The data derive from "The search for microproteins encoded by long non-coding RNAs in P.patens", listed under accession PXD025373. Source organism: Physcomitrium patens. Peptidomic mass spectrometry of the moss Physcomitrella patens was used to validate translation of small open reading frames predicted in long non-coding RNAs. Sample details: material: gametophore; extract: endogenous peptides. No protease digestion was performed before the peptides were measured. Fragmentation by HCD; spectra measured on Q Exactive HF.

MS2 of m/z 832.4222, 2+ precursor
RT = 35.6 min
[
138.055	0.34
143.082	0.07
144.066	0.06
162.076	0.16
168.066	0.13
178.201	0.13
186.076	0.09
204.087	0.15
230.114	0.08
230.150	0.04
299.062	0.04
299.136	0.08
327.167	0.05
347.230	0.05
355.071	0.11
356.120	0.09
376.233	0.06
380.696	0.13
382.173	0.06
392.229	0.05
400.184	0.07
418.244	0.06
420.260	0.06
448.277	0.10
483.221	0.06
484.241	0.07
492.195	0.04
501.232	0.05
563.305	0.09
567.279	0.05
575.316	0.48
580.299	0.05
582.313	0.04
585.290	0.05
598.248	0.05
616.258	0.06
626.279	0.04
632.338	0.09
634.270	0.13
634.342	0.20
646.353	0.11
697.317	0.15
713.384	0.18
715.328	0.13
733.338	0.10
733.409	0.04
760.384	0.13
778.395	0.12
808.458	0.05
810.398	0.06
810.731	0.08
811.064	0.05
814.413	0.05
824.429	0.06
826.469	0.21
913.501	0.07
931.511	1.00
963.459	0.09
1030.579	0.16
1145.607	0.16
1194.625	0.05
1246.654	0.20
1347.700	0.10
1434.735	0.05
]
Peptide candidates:
  AASSTTDVPTVADTKLS | 99%
Molecular formula: C69H118N18O29
Precursor error: -0.8 ppm
Intensity explained: 44%
Cleavages seen: 12 of 16
Neutral mass: 1662.830 Da
Stretches of unproven order: P9-T10, K15-S17
Explained peaks: {"143.08": "b2", "230.11": "b3", "230.15": "int TK", "299.14": "b4-H2O", "347.23": "y3", "400.18": "b5-H2O", "448.28": "y4", "484.24": "int PTVAD", "501.23": "b6-H2O", "563.31": "y5", "585.29": "int PTVADT", "616.26": "b7-H2O", "634.27": "b7", "634.34": "y6", "715.33": "b8-H2O", "733.34": "b8", "733.41": "y7", "913.50": "y9-H2O", "931.51": "y9", "1030.58": "y10", "1145.61": "y11", "1246.65": "y12", "1347.70": "y13", "1434.74": "y14"}